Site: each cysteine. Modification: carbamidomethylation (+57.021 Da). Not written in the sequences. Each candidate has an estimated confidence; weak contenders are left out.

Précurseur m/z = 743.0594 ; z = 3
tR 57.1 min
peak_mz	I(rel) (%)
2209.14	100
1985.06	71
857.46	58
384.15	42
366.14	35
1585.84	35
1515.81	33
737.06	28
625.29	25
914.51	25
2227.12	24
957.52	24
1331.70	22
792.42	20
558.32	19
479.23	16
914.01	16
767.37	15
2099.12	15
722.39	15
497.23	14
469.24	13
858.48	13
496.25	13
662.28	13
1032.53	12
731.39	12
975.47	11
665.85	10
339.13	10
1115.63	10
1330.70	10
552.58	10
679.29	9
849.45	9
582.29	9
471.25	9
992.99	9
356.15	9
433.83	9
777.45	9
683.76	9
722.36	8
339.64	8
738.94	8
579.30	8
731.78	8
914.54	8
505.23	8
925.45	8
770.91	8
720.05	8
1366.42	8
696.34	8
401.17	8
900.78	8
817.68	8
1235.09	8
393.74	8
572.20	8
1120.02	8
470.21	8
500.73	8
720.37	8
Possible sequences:
#1 QNASLQAAITDAEQRGELALK [99%]
Molecular formula: C93H159N29O34
Theoretical neutral mass: 2226.1604 Da
Precursor mass error: -1.8 ppm
Intensity explained: 45%
Backbone bonds with an ion: 10 of 20
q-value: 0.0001
Protein: Keratin, type II cytoskeletal 78 (KRT78, Q8N1N4)
Neutral mass: 2226.156 Da
Order taken from the database: T10-E13, R15-K21
Peak labels: 393.74 y7^2; 914.54 y8; 1330.70 y12; 665.85 y12^2; 722.39 y13^2; 1585.84 y15; 857.46 y16^2; 914.01 y17^2; 957.52 y18^2; 1985.06 y19; 2099.12 y20; 401.17 b4; 384.15 b4-NH3; 496.25 b5-H2O; 497.23 b5-NH3; 625.29 b6-NH3; 696.34 b7-NH3; 767.37 b8-NH3; 975.47 b19-H2O^2; 1032.53 b20-NH3^2; 737.06 prec-H2O^3; 914.51 y17^2 isotope

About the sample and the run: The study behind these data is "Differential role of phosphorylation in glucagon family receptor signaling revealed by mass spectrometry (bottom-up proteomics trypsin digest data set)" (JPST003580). This sample is of Homo sapiens origin. Recorded for this sample: strain: FreeStyle 293-F; material: cells; treatment: glucagon (1-29); dose: 1 µM; time: 10 min. Enzymatic digestion was performed using trypsin.